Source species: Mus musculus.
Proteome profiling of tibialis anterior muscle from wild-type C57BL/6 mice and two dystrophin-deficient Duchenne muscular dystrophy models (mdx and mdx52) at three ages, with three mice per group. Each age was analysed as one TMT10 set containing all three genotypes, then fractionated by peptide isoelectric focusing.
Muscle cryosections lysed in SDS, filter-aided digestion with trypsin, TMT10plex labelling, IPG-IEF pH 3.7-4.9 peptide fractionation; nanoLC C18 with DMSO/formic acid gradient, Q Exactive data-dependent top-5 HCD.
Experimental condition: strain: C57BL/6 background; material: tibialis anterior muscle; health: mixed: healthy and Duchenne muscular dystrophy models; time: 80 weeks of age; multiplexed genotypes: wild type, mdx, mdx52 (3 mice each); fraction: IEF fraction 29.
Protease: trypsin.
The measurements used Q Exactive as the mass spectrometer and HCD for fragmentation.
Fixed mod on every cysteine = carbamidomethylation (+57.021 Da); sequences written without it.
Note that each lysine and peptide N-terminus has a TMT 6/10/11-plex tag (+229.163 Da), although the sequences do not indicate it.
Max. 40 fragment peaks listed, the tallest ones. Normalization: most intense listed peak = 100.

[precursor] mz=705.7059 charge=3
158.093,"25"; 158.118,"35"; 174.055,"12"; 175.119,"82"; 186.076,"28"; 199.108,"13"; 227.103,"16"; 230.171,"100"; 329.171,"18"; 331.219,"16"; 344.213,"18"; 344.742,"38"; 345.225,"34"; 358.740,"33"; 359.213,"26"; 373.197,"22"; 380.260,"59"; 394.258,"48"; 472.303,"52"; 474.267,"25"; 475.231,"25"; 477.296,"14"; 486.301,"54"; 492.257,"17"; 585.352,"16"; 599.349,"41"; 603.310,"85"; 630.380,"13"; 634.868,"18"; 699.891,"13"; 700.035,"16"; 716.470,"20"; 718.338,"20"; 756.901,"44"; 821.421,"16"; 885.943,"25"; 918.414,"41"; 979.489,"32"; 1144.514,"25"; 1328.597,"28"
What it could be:
- EKAPSPEAEDEEVAR 99%
Elemental formula: C84[13C]8H149N21[15N]2O33
Monoisotopic mass: 2114.0897 Da
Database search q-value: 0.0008
Residues the ladder does not order: P4-S5, P6-E7, V13-A14
Peak labels:
175.12	y1
345.23	y3
474.27	y4
603.31	y5
718.34	y6
918.41	y8
1144.51	y10
1328.60	y12
359.21	b1
716.47	b2
358.74	b2^2
394.26	b3^2
486.30	b5^2
599.35	b7^2
634.87	b8^2
756.90	b10^2
821.42	b11^2
885.94	b12^2
158.09	y1-NH3
477.30	b5-H2O^2
331.22	a1
700.04	p-NH3^3
199.11	internal PE-CO
227.10	internal PE
230.17	tag ion